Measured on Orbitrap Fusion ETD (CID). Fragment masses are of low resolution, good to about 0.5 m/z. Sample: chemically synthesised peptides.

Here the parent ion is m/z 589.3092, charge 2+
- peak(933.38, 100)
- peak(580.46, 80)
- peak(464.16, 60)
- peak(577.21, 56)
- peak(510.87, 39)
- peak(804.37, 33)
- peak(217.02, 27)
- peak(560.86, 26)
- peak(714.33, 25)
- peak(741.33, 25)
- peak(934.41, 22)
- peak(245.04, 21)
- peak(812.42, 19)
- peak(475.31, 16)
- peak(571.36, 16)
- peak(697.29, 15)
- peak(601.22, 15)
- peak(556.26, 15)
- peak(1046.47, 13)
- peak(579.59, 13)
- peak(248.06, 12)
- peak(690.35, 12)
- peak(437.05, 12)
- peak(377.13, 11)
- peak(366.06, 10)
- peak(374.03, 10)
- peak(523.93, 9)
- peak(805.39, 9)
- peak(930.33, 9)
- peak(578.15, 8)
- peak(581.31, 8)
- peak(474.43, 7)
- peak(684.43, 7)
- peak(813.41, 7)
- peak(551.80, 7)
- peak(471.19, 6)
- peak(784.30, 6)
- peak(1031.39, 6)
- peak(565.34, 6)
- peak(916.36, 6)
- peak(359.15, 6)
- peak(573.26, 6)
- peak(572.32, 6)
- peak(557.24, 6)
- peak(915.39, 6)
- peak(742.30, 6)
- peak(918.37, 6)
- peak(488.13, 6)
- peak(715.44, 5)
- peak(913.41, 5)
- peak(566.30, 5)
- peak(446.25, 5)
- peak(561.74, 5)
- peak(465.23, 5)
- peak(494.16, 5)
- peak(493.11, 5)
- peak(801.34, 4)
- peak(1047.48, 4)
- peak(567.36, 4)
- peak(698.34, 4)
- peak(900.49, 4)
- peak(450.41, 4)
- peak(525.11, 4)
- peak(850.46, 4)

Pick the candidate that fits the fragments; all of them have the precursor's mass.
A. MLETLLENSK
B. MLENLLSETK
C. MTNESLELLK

Result: B, MLENLLSETK.

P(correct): 0.99
Fragment ions:
a2: 217.02
b2: 245.04
y2: 248.06
y3-H2O: 359.15
b3: 374.03
y3: 377.13
y4: 464.16
y4 isotope: 465.23
b4-NH3: 471.19
b4: 488.13
y9 2+: 523.93
a5: 573.26
y5: 577.21
y5 isotope: 578.15
precursor-H2O 2+: 580.46
b5: 601.22
y6: 690.35
b6-NH3: 697.29
b6-NH3 isotope: 698.34
b6: 714.33
b6 isotope: 715.44
b7-NH3: 784.30
b7: 801.34
y7: 804.37
y7 isotope: 805.39
b8-NH3: 913.41
y8-H2O: 915.39
y8-NH3: 916.36
b8: 930.33
y8: 933.38
y8 isotope: 934.41
b9: 1031.39
y9: 1046.47
y9 isotope: 1047.48